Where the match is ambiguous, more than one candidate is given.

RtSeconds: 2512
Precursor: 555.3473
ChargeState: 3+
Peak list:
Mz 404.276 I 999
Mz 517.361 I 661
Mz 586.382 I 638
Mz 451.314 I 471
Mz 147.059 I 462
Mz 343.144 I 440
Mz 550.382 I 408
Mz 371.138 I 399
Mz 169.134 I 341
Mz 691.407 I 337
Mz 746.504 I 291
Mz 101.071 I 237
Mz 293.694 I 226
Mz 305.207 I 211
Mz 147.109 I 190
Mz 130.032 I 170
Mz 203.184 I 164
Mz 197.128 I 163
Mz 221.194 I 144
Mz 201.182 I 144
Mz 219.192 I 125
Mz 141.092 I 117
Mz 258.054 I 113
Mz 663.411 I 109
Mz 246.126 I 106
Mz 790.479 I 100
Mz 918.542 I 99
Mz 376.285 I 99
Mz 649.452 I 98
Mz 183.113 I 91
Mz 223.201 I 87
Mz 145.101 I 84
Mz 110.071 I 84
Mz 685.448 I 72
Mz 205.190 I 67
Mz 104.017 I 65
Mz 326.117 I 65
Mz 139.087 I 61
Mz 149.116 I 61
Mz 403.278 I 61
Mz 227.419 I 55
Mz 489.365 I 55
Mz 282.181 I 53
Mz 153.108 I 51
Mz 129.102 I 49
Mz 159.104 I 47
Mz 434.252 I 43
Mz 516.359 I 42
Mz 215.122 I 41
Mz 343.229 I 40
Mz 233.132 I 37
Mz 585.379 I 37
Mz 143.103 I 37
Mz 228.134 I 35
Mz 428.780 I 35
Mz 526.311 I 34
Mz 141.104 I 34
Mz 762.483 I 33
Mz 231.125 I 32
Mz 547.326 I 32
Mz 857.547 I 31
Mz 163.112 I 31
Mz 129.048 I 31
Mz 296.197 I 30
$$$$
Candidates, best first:
1. (+304.21)-VIC(+71.04)VQPVVK(+304.21) (90%)
Modifications: an iTRAQ 8-plex tag on the N-terminus, propionamide on C3 and an iTRAQ 8-plex tag on K9; Elemental formula: C62[13C]14H134N18[15N]2O18S; Calculated monoisotopic mass: 1663.0316 Da; Error: -6.9 ppm; Cleavages seen: 8 of 8; Order taken from the database: none
Peak assignments: {"immonium Q": 101.07, "int. PVV": 296.20, "a1": 376.29, "b1": 404.28, "y1": 451.31, "a2": 489.37, "b2": 517.36, "y2": 550.38, "y3": 649.45, "a3": 663.41, "b3": 691.41, "y4": 746.50, "a4": 762.48, "b4": 790.48, "y5-NH3": 857.55, "b5": 918.54}

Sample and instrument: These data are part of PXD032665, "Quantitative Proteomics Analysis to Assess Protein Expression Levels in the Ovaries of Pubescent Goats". The sample originates from Capra hircus. Sample conditions: strain: Anhui white goat; material: ovary; itraq mix: prepubertal and pubertal ovaries. Digested with trypsin. The peptides were measured on Q Exactive HF.